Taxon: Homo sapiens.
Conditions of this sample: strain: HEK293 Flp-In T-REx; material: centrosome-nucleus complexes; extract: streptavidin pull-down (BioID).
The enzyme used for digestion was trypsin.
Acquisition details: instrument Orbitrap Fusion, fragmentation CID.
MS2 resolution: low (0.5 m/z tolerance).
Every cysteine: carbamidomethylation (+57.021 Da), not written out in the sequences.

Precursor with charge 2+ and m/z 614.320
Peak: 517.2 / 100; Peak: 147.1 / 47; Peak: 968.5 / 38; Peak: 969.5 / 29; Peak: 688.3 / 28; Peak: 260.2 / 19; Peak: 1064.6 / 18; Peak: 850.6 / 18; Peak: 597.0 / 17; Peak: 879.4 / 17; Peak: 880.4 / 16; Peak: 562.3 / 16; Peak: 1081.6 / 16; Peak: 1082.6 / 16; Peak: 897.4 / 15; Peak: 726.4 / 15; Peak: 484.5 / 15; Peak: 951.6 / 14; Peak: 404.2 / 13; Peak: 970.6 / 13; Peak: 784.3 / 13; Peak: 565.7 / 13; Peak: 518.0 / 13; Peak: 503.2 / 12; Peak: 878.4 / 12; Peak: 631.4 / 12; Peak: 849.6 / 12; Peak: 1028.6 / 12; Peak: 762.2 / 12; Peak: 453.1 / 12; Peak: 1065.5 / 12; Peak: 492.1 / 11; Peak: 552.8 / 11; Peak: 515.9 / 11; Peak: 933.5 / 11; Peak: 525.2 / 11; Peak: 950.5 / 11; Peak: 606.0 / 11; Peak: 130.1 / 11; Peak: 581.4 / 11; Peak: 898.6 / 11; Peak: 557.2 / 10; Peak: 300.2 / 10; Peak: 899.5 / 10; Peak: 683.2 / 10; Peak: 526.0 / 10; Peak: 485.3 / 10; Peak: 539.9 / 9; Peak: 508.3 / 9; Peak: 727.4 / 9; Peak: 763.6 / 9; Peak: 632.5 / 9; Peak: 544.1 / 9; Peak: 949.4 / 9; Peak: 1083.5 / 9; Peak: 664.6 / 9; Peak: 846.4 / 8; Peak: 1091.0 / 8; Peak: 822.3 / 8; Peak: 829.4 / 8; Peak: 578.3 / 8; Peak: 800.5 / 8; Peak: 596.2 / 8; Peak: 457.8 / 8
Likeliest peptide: GAGNPQASTLALQ (prob. 99%)
PTMs: none
Elemental formula: C51H86N16O19
Calculated mass: 1226.6255 Da
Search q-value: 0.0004
Protein: Treacle protein (TCOF1, Q13428)
Protein positions: 1280-1292
Species: Homo sapiens
Measured neutral mass: 1226.625 Da
Peak assignments:
* 130.1 = y_1-NH3
* 147.1 = y_1
* 260.2 = y_2
* 300.2 = b_4
* 525.2 = b_6
* 578.3 = b_7-H2O
* 596.2 = b_7
* 784.3 = b_9
* 879.4 = b_10-H2O
* 897.4 = b_10
* 898.6 = b_10 iso1
* 950.5 = b_11-H2O
* 968.5 = b_11
* 969.5 = b_11 iso1
* 1064.6 = b_12-NH3
* 1065.5 = b_12-NH3 iso1
* 1081.6 = b_12
* 1082.6 = y_11-NH3
* 1083.5 = y_11-NH3 iso1